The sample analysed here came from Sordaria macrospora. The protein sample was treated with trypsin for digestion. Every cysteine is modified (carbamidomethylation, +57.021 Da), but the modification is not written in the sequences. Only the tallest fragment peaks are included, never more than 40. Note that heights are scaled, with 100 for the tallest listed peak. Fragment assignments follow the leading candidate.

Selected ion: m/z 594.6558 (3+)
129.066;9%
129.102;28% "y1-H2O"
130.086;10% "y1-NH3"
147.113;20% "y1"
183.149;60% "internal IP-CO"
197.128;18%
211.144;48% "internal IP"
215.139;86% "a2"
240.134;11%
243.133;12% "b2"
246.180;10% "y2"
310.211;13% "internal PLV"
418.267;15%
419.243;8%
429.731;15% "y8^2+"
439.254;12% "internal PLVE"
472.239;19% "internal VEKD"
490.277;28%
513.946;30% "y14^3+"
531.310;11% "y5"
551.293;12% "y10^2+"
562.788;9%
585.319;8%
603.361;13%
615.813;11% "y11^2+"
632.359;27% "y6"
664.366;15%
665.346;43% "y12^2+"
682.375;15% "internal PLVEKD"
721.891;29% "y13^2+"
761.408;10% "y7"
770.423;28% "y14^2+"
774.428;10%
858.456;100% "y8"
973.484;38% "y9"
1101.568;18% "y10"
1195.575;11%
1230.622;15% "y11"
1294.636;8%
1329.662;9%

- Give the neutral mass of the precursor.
  1780.946 Da, from (m/z − 1.00728) × 3.

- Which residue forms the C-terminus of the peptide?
  Residue: lysine (K).

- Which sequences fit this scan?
  EIPLVEKDPETGEVVK [0.99]